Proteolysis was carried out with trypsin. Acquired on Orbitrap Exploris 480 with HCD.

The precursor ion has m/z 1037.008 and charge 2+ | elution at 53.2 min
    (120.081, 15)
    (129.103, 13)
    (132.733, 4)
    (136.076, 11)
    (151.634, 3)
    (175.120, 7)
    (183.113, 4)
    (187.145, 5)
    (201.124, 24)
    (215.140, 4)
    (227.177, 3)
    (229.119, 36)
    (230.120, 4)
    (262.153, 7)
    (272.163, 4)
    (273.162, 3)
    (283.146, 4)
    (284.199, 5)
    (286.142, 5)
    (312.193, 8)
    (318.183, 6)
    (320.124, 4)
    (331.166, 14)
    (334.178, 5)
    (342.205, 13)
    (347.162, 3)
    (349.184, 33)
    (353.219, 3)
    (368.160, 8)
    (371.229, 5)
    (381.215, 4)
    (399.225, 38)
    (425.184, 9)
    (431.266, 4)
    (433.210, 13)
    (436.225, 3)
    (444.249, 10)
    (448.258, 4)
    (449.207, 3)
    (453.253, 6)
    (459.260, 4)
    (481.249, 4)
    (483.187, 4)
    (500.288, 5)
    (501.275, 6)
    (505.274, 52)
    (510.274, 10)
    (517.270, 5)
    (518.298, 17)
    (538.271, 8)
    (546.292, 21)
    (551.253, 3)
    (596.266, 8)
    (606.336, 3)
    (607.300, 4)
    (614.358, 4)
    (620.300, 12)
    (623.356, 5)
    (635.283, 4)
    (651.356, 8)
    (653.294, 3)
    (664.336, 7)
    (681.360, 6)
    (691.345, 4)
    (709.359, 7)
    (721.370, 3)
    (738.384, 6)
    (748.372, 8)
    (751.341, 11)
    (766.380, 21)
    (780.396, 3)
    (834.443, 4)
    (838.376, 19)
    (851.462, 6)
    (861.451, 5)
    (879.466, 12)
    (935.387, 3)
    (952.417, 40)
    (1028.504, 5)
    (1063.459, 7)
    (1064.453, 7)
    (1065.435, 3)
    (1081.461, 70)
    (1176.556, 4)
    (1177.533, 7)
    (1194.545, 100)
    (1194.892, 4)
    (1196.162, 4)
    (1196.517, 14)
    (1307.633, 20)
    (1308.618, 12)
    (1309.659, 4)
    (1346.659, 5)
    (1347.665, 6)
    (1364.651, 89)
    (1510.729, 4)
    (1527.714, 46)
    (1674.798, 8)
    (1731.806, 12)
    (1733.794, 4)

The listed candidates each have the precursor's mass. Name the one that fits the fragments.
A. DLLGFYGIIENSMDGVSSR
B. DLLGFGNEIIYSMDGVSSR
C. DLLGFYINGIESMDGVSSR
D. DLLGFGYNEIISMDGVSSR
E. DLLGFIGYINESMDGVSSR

Answer: A (DLLGFYGIIENSMDGVSSR).

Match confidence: 99%
Assignments:
  120.081 immonium F
  136.076 immonium Y
  175.120 y1
  201.124 a2
  227.177 int. LL
  229.119 b2
  230.120 b2 isotope
  262.153 y2
  284.199 int. LLG
  318.183 int. LGF
  334.178 int. YGI
  342.205 b3
  349.184 y3
  368.160 int. GFY
  371.229 a4
  381.215 b4-H2O
  399.225 b4
  425.184 int. GFYG
  431.266 int. LLGF
  481.249 int. LGFY
  505.274 y5
  518.298 a5
  546.292 b5
  620.300 y6
  681.360 a6
  691.345 b6-H2O
  709.359 b6
  738.384 a7
  748.372 b7-H2O
  751.341 y7
  766.380 b7
  838.376 y8
  861.451 b8-H2O
  879.466 b8
  935.387 y9-NH3
  952.417 y9
  1063.459 y10-H2O
  1081.461 y10
  1194.545 y11
  1307.633 y12
  1364.651 y13
  1527.714 y14
  1674.798 y15
  1731.806 y16